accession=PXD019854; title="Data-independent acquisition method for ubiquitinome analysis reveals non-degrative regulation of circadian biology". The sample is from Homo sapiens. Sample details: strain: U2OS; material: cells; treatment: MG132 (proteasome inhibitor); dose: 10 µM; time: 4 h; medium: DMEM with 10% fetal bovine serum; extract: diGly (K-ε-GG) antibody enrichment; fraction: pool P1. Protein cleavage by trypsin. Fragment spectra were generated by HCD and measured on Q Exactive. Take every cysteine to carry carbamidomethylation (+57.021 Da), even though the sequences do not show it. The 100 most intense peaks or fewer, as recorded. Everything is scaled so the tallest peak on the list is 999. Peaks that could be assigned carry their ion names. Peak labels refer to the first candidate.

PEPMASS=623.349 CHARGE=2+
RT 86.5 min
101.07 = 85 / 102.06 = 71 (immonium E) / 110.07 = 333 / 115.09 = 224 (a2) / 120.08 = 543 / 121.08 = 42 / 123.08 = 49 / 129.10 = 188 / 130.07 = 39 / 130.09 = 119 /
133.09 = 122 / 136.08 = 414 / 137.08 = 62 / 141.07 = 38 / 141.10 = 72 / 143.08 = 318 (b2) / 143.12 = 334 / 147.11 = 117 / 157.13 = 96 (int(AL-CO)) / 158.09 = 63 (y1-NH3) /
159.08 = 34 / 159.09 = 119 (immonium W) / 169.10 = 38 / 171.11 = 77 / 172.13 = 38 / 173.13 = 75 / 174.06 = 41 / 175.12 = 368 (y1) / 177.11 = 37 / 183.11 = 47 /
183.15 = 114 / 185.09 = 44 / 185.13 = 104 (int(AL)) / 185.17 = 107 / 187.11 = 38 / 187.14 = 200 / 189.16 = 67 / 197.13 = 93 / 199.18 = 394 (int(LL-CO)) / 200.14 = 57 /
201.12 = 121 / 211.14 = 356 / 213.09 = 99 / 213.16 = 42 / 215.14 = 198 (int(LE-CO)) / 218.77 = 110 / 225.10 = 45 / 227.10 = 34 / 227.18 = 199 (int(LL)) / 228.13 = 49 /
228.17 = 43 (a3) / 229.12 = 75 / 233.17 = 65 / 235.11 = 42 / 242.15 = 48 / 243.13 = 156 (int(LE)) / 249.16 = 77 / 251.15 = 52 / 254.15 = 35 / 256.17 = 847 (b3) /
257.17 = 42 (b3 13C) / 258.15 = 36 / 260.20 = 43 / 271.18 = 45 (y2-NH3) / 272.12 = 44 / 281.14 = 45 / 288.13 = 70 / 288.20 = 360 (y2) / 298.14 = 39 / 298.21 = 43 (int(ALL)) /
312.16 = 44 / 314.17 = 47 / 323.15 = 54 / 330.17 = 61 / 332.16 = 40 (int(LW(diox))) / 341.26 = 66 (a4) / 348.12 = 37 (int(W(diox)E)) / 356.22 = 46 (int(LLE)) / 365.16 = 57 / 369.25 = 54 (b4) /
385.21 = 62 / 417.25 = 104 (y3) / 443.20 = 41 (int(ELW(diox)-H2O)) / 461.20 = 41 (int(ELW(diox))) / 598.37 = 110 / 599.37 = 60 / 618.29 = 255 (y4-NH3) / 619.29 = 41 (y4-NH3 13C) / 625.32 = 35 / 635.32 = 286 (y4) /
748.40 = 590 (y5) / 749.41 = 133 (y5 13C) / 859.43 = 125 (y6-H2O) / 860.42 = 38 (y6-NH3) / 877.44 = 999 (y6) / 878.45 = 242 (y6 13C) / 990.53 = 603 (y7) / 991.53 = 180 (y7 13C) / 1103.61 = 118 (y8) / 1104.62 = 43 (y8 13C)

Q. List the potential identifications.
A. AALLELW(diox)ELR
Certainty: 0.90

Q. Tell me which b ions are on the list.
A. b2, b3 and b4.